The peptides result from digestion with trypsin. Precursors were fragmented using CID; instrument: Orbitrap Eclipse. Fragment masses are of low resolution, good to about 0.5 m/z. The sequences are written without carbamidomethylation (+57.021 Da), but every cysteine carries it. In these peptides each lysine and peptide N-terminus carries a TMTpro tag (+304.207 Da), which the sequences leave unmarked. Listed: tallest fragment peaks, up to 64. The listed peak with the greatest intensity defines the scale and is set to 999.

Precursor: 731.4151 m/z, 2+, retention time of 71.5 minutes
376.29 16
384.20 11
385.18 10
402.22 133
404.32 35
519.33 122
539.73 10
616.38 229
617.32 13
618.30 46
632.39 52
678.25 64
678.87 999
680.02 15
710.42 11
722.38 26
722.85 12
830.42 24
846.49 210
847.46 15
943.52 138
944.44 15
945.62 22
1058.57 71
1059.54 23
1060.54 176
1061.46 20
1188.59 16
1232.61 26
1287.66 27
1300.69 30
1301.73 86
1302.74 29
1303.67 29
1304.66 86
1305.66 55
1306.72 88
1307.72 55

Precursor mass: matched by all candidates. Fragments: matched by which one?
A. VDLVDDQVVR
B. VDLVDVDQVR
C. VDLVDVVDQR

Best fit: B
Looking at matched b and y ions, we get 10 for A, 13 for B and 10 for C.

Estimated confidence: 0.99
Fragment matches:
402.22: y(3)
616.38: y(5)
830.42: y(7)
943.52: y(8)
1058.57: y(9)
404.32: b(1)
519.33: b(2)
632.39: b(3)
846.49: b(5)
945.62: b(6)
1060.54: b(7)
1287.66: b(9)
384.20: y(3)-H2O
376.29: a(1)
722.38: p-H2O²⁺
617.32: y(5)+i
847.46: b(5)+i
944.44: y(8)+i
1059.54: y(9)+i
1061.46: b(7)+i